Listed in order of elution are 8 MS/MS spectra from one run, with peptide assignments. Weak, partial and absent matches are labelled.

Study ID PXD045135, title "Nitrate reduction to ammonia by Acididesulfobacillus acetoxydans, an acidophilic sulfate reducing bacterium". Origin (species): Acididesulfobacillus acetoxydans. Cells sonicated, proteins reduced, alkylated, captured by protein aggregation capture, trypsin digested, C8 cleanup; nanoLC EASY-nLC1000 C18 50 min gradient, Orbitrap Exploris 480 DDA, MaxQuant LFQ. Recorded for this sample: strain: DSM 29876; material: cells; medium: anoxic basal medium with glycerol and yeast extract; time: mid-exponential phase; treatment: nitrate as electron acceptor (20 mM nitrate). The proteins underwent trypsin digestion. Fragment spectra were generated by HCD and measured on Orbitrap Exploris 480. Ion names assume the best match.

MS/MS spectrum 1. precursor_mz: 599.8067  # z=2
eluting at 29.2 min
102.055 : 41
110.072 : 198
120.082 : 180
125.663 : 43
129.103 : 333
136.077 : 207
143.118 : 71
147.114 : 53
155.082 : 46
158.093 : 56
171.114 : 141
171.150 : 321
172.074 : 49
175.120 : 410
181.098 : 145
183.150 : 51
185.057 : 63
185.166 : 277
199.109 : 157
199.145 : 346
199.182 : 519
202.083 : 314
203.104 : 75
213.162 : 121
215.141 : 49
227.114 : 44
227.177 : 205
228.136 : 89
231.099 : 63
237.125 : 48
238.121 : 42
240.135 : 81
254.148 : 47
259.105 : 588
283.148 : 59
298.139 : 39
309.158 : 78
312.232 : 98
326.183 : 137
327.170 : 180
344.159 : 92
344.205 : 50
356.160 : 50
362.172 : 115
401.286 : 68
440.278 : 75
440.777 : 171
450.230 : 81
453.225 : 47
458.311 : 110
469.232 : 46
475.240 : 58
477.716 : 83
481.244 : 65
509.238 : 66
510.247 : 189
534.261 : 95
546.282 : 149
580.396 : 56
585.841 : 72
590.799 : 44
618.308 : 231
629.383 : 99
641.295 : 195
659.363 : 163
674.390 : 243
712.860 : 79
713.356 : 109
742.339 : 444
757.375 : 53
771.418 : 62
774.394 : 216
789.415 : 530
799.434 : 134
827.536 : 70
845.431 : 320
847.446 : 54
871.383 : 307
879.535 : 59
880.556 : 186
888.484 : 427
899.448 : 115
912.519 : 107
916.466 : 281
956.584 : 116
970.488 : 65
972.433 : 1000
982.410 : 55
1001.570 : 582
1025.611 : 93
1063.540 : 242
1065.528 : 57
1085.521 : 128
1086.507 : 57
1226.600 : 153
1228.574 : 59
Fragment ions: 175.120 y1 +R, 453.225 y3 +FM, 510.247 y4 +G, 641.295 y5 +M, 742.339 y6 +T, 871.383 y7 +E, 972.433 y8 +T, 1085.521 y9 +L, 227.177 b2 +LL, 158.093 y1-NH3, 477.716 y8-H2O 2+, 534.261 y9-H2O 2+, 199.182 a2, 590.799 precursor-H2O 2+, 102.055 E immonium, 120.082 F immonium
Likeliest peptide: LLTETMGFMR [confident]
Order taken from the database: F8-M9
Further peaks fit a co-eluting peptide: SNGIPTYFAADIAYHR (3+, m/z 599.30): 202.083 b2, 259.105 b3, 475.240 y3, 546.282 y4, 659.363 y5, 774.394 y6, 845.431 y7, 916.466 y8, 1063.540 y9, 1226.600 y10

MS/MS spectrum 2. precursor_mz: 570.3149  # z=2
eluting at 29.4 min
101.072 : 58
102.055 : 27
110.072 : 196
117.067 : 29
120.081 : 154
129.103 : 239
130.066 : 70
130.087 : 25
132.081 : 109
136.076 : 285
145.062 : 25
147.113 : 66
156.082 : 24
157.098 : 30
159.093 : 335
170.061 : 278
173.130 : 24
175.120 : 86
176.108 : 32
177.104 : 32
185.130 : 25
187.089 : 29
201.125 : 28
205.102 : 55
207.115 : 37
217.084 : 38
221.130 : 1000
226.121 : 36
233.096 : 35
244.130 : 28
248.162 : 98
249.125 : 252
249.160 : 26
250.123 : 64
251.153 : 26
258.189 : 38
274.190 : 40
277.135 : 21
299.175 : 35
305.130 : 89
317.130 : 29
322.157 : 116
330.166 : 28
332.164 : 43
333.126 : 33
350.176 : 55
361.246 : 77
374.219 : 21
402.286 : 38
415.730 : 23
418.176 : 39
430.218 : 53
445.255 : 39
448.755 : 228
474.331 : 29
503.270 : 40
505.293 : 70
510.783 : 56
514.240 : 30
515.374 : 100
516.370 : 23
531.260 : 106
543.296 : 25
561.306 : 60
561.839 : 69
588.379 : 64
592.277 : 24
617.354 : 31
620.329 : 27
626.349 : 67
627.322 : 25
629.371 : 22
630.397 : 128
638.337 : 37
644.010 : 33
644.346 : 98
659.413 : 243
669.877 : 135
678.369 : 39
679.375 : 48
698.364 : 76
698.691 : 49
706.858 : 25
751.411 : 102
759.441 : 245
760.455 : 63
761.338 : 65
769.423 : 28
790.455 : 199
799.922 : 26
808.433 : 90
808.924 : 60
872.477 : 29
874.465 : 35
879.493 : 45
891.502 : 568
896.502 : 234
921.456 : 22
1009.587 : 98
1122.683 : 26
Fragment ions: 147.113 y1 +K, 248.162 y2 +T, 361.246 y3 +I, 474.331 y4 +L, 588.379 y5 +N, 659.413 y6 +A, 790.455 y7 +M, 891.502 y8 +T, 249.125 b2 +TF, 350.176 b3 +T, 129.103 y1-H2O, 130.087 y1-NH3, 510.783 y9-H2O 2+, 332.164 b3-H2O, 221.130 a2, 561.306 precursor-H2O 2+, 299.175 internal ANL, 317.130 internal MAN, 418.176 internal TMAN, 430.218 internal MANL, 120.081 F immonium
Likeliest peptide: TFTMANLITK [confident]
Order taken from the database: T1-F2
Further peaks fit a co-eluting peptide: WYADKNYSELLHEDLKVR (4+, m/z 570.54): 175.120 y1, 274.190 y2, 402.286 y3, 515.374 y4, 630.397 y5, 759.441 y6, 896.502 y7, 1009.587 y8

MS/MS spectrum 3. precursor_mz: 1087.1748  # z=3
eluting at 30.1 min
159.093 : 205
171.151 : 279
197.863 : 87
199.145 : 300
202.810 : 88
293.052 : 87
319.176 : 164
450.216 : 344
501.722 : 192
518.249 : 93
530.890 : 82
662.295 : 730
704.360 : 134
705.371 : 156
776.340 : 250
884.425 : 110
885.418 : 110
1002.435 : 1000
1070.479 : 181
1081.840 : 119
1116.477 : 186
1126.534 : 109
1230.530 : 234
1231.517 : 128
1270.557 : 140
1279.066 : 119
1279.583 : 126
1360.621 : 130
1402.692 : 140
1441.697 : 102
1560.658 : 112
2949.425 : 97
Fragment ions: 319.176 y3 +GSR, 450.216 y4 +M, 662.295 y6 +PD, 776.340 y7 +N, 1002.435 y9 +PE, 501.722 y9 2+, 1116.477 y10 +N, 1230.530 y11 +N, 199.145 b2 +VV, 704.360 b6, 171.151 a2, 159.093 W immonium
Likeliest peptide: VVLDNYPEDKVEWLEAENNPENPDMGSR [fairly confident]
Order taken from the database: L3-Y6, P7-E17, P20-E21, P23-D24, G26-R28

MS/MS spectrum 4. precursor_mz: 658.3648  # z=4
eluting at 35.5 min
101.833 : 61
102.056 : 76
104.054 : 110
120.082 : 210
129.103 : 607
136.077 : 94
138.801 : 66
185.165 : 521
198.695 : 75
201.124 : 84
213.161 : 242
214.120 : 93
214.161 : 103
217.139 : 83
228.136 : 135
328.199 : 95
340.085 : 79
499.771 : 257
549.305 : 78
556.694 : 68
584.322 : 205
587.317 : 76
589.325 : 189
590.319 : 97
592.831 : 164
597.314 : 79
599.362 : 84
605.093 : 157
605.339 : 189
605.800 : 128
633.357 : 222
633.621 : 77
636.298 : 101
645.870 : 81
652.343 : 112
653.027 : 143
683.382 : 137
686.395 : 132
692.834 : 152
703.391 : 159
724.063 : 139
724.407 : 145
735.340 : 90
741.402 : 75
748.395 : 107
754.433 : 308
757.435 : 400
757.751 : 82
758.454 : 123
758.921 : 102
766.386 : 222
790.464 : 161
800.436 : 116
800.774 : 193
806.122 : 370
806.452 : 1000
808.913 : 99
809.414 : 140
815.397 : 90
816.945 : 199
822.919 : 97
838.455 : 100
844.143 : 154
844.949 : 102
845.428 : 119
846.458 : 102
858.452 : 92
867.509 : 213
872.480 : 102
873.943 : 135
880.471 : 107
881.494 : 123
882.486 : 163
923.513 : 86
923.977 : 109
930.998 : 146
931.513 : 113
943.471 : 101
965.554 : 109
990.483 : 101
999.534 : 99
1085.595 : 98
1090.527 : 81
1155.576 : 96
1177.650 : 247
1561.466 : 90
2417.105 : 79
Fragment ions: 965.554 y8, 1177.650 y10 +PD, 589.325 y10 2+, 645.870 y11 2+ +I, 703.391 y12 2+ +D, 816.945 y14 2+ +NL, 584.322 b5, 683.382 b6 +V, 754.433 b7 +A, 867.509 b8 +L, 499.771 b9 2+ +M, 129.103 y1-H2O, 873.943 y15-NH3 2+, 102.056 E immonium, 104.054 M immonium, 120.082 F immonium
Likeliest peptide: IRGEQVALMNLDIPDGLMNKFKK [fairly confident]
Order taken from the database: I1-Q5, N10-L11, P14-D15, G16-K23

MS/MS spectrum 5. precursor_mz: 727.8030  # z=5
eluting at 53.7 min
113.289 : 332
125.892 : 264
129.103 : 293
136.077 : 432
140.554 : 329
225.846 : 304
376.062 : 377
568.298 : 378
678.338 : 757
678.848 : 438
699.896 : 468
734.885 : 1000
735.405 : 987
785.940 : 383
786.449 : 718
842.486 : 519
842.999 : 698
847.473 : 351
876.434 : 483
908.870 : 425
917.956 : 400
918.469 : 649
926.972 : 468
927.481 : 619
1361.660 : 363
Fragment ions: 699.896 y12 2+, 785.940 y14 2+ +TA, 842.486 y15 2+ +L, 678.338 b12 2+, 734.885 b13 2+ +I, 876.434 b16 2+ +PAD, 926.972 b17 2+ +T, 129.103 y1-H2O, 917.956 b17-H2O 2+, 786.449 y14 2+ 13C, 927.481 b17 2+ 13C
Likeliest peptide: RSPLPEAGRFEDIPADTVLTAIGEQVDRELLVK [tentative]

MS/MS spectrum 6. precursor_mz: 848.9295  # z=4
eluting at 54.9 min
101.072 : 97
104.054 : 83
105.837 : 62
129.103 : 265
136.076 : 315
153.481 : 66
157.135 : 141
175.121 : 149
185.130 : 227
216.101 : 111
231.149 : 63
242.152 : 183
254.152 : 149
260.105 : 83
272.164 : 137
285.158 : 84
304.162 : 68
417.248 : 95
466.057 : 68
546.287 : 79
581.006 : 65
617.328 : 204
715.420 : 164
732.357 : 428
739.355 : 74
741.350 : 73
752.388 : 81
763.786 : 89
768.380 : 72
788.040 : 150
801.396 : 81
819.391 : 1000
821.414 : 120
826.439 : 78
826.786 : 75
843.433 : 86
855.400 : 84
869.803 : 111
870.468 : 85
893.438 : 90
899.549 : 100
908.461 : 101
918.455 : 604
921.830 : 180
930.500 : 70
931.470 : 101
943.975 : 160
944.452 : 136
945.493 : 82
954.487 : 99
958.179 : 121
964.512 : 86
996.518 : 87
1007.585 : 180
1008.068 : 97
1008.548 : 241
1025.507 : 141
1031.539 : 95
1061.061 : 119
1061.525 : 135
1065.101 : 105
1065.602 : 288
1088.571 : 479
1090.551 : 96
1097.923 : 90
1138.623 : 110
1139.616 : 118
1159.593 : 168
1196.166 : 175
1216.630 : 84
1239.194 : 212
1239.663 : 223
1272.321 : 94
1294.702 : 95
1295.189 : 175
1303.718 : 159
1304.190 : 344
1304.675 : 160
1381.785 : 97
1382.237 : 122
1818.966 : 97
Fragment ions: 175.121 y1 +R, 304.162 y2 +E, 417.248 y3 +L, 546.287 y4 +E, 617.328 y5 +A, 732.357 y6 +D, 819.391 y7 +S, 918.455 y8 +V, 1031.539 y9 +L, 1088.571 y10 +G, 1159.593 y11 +A, 242.152 b3 +GAL, 908.461 b18 2+, 943.975 b19 2+ +A, 1025.507 b20 2+ +Y, 741.350 b8-H2O, 101.072 a2, 254.152 internal TGI-H2O, 272.164 internal TGI, 285.158 internal GIN, 104.054 M immonium, 136.076 Y immonium
Likeliest peptide: GALDTEATGINEEMKIAAAYAIAGLVSDAELER [fairly confident]
Order taken from the database: G1-L3, D4-A18, A21-I22

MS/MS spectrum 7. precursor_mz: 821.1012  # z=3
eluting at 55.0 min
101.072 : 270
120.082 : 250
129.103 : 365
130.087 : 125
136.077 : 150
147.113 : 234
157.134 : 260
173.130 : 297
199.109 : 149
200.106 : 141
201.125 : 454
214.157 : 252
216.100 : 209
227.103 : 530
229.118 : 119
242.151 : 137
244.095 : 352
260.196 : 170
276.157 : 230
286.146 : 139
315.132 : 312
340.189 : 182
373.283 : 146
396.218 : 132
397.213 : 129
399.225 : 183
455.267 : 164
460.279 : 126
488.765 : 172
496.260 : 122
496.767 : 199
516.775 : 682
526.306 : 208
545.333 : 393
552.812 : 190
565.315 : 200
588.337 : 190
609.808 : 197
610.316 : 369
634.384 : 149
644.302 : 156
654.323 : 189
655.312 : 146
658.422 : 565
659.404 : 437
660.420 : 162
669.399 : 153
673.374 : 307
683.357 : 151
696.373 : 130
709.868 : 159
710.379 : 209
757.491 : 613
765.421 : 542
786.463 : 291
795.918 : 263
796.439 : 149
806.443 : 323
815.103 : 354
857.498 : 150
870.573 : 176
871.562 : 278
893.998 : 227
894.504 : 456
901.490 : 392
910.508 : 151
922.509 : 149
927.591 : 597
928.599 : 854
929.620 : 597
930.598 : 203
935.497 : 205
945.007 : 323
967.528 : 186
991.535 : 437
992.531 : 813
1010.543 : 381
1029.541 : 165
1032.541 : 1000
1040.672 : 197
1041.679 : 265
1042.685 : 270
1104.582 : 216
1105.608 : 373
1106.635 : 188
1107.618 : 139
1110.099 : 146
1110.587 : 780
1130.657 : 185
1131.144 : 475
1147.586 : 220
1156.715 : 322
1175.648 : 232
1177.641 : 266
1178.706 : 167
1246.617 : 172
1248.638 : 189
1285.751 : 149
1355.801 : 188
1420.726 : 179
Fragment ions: 147.113 y1 +K, 276.157 y2 +E, 460.279 y4 +AI, 588.337 y5 +Q, 806.443 y7 +FA, 935.497 y8 +E, 1032.541 y9 +P, 516.775 y9 2+, 526.306 b5, 857.498 b8 +LAF, 129.103 y1-H2O, 130.087 y1-NH3, 157.134 a2, 101.072 Q immonium, 120.082 F immonium
Likeliest peptide: ALPPFLAFLDQTDPEFAQAIEK [fairly confident]
Order taken from the database: A1-F5, L6-F8, L9-D13, F16-A17, A19-I20

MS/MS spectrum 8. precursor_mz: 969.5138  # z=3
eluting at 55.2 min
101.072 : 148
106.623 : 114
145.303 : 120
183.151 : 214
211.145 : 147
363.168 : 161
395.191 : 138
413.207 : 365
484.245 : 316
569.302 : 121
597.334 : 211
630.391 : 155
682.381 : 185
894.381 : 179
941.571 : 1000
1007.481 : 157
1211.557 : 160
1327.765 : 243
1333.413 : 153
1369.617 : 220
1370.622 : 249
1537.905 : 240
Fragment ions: 630.391 y5, 941.571 y8 +PTI, 1327.765 y12, 1537.905 y14 +PI, 363.168 b3 +YAQ, 1369.617 b13, 183.151 internal IP-CO, 211.145 internal IP, 413.207 internal PISD, 484.245 internal PISDA, 569.302 internal PTIEQ, 682.381 internal PTIEQL, 101.072 Q immonium, 1370.622 b13 13C
Likeliest peptide: YAQPGFEGMGFAIPISDALPTIEQLIK [tentative]